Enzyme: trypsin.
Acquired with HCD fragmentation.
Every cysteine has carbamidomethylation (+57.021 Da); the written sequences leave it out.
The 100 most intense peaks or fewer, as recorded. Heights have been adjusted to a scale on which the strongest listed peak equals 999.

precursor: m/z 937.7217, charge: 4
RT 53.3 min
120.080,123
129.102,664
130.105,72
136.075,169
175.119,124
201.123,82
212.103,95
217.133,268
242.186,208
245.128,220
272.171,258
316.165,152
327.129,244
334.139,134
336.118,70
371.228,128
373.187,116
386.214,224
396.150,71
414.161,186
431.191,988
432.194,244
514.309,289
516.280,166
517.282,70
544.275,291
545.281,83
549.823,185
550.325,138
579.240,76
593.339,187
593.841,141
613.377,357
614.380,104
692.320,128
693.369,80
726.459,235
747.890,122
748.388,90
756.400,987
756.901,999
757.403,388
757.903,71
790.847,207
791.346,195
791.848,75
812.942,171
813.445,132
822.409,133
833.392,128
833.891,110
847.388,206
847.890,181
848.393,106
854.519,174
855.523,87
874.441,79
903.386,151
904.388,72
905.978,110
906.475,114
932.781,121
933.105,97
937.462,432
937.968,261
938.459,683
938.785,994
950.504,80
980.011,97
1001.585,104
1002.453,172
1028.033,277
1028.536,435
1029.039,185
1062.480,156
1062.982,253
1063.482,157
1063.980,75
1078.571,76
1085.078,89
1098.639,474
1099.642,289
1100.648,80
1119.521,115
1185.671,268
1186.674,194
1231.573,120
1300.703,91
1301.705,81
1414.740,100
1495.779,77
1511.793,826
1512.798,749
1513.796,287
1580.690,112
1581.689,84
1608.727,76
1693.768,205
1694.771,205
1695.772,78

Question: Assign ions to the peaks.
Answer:
| m/z | ion |
|---|---|
| 175.119 | y1 +R |
| 272.171 | y2 +P |
| 386.214 | y3 +N |
| 514.309 | y4 +K |
| 613.377 | y5 +V |
| 726.459 | y6 +I |
| 854.519 | y7 +Q |
| 1001.585 | y8 +F |
| 1098.639 | y9 +P |
| 549.823 | y9 2+ |
| 1185.671 | y10 +S |
| 593.339 | y10 2+ |
| 1300.703 | y11 +D |
| 1414.740 | y12 +N |
| 1511.793 | y13 +P |
| 756.400 | y13 2+ |
| 812.942 | y14 2+ +I |
| 905.978 | y16 2+ +AD |
| 1028.033 | y18 2+ +PF |
| 242.186 | b2 +LK |
| 371.228 | b3 +E |
| 903.386 | b7 |
| 1002.453 | b8 +V |
| 1580.690 | b13 |
| 790.847 | b13 2+ |
| 1693.768 | b14 +L |
| 847.388 | b14 2+ |
| 1062.480 | b18 2+ |
| 747.890 | y13-NH3 2+ |
| 212.103 | internal-PN |
| 217.133 | internal-PF-CO |
| 245.128 | internal-PF |
| 316.165 | internal-PFA |
| 327.129 | internal-PND |
| 334.139 | internal-FAD |
| 336.118 | internal-DYG |
| 373.187 | internal-PFQ |
| 414.161 | internal-PNDS |
| 431.191 | internal-PFAD |
| 544.275 | internal-PFADI |
| 120.080 | imm F |
| 136.075 | imm Y |
| 432.194 | internal-PFAD M+1 |
| 545.281 | internal-PFADI M+1 |
| 550.325 | y9 2+ M+1 |
| 593.841 | y10 2+ M+1 |
| 614.380 | y5 M+1 |
| 748.388 | y13-NH3 2+ M+1 |
| 756.901 | y13 2+ M+1 |
| 757.403 | y13 2+ M+2 |
| 757.903 | y13 2+ M+3 |
| 791.346 | b13 2+ M+1 |
| 791.848 | b13 2+ M+2 |
| 813.445 | y14 2+ M+1 |
| 847.890 | b14 2+ M+1 |
| 848.393 | b14 2+ M+2 |
| 855.523 | y7 M+1 |
| 904.388 | b7 M+1 |
| 906.475 | y16 2+ M+1 |
| 1028.536 | y18 2+ M+1 |
| 1029.039 | y18 2+ M+2 |
| 1062.982 | b18 2+ M+1 |
| 1063.482 | b18 2+ M+2 |
| 1063.980 | b18 2+ M+3 |
| 1099.642 | y9 M+1 |
| 1100.648 | y9 M+2 |
| 1186.674 | y10 M+1 |
| 1301.705 | y11 M+1 |
| 1512.798 | y13 M+1 |
| 1513.796 | y13 M+2 |
| 1581.689 | b13 M+1 |
| 1694.771 | b14 M+1 |
| 1695.772 | b14 M+2 |

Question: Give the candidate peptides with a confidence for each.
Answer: LKEQECDVKDYGDLPFADIPNDSPFQIVKNPR
Probability: 90%

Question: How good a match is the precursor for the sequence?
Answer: Calc. m/z 937.7135, error +8.7 ppm.